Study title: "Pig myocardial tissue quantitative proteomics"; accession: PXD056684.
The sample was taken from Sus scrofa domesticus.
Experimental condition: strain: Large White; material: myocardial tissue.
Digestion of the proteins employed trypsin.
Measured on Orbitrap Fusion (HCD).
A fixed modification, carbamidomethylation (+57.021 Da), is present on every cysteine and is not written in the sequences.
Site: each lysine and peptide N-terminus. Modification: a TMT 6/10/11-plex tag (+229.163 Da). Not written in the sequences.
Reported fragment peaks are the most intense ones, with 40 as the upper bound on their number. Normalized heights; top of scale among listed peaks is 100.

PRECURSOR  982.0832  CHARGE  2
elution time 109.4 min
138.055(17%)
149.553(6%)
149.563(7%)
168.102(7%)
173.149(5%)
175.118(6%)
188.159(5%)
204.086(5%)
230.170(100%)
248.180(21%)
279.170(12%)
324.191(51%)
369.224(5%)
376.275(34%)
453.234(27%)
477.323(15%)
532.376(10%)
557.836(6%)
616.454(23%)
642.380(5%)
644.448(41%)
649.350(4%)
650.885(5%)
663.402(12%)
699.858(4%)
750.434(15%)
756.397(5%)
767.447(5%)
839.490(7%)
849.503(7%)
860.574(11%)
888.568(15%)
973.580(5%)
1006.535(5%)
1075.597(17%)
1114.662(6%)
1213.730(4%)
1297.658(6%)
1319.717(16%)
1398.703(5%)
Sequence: GKPFPEVSWTK
Confidence: almost certain
Chemical formula: C85[13C]12H150N17[15N]3O22; Theoretical neutral mass: 1962.1547 Da; Error: -1.5 ppm; Matched intensity: 58%
Identified fragments: 230.170 [cleaved tag], 376.275 [y1], 477.323 [y2], 557.836 [b6++], 616.454 [a2], 644.448 [b2], 650.885 [b8++], 663.402 [y3], 750.434 [y4], 849.503 [y5], 860.574 [a4], 888.568 [b4], 1075.597 [y7], 1114.662 [b6], 1213.730 [b7], 1319.717 [y9]